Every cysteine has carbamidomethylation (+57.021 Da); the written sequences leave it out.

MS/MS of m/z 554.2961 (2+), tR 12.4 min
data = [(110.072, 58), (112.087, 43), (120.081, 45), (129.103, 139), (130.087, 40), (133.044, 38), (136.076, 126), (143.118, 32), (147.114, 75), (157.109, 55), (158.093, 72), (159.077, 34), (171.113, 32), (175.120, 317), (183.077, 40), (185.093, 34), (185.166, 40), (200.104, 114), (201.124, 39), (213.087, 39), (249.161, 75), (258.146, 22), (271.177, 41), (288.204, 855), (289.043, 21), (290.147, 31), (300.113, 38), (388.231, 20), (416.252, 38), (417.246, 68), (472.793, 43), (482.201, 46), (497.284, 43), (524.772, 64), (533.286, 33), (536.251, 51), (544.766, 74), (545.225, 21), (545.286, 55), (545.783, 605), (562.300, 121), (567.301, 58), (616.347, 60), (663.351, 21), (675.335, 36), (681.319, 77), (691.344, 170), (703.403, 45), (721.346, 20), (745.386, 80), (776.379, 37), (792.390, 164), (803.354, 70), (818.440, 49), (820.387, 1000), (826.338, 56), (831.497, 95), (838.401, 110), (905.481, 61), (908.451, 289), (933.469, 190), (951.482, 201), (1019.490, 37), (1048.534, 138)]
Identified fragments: 112.087 = imm(R-NH3), 136.076 = imm(Y), 157.109 = y1-H2O, 158.093 = y1-NH3, 175.120 = y1, 271.177 = y2-NH3, 288.204 = y2, 417.246 = y3, 545.286 = p-H2O++, 545.783 = p-NH3++, 562.300 = b4, 663.351 = a5, 675.335 = y5, 691.344 = b5, 792.390 = a6, 803.354 = b6-NH3, 820.387 = b6, 838.401 = y6, 905.481 = a7, 933.469 = b7, 951.482 = y7
First choice: RLYEEELR
Certainty: toss-up
Alternative assignments: RLYEEEIR - toss-up
These differ only by I and L, which have the same mass.
Precursor neutral mass: 1106.578 Da

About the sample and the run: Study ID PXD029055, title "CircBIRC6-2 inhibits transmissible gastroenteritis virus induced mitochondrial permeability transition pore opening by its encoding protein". Biological source: Sus scrofa domesticus. The digesting enzyme was trypsin. Acquisition details: instrument Orbitrap Fusion Lumos, fragmentation HCD.